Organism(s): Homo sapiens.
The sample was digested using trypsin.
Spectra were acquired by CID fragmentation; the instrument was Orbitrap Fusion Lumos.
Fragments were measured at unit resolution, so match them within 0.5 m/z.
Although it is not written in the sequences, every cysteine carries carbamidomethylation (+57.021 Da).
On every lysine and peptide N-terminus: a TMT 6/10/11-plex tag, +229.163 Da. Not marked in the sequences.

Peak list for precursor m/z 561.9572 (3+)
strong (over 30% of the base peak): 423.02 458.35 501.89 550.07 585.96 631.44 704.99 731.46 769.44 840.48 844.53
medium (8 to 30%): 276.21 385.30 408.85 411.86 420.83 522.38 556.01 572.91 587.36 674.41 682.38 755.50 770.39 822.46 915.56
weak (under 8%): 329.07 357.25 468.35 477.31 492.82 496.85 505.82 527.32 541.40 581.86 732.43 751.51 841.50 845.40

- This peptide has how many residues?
  It has 13 residues.

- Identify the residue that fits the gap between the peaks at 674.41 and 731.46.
  The residue mass of glycine (G) is 57.02, which matches the gap of 57.05.

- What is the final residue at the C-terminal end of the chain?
  R (arginine).

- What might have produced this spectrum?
  EDISGIASCVFTR
Estimated confidence: 99%

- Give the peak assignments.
  b6++ 423.02, b7++ 458.35, y6 769.44, b5 731.46, b11++ 704.99, y7 840.48, b6 844.53, b8++ 501.89, b10++ 631.44, y5 682.38, b12++ 755.50, y7++ 420.83, y2 276.21, y7-H2O 822.46, y4 522.38, y7-H2O++ 411.86, y6++ 385.30, b7 915.56, b3 587.36, b4 674.41, b9-H2O++ 572.91, y6 M+1 770.39, precursor-H2O+++ 556.01, b8-H2O++ 492.82, y8-H2O++ 468.35, y9-H2O++ 496.85, y7 M+1 841.50, b9++ 581.86, y9++ 505.82, b5 M+1 732.43, b6 M+1 845.40, y8++ 477.31, y6-H2O 751.51

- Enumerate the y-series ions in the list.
  y2, y4, y5, y6, y7, y8 and y9.

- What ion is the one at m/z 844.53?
  m/z 844.53 is b6: the first 6 residues (EDISGI), charge 1+.

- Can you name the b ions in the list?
  b3, b4, b5, b6, b7, b8, b9, b10, b11 and b12.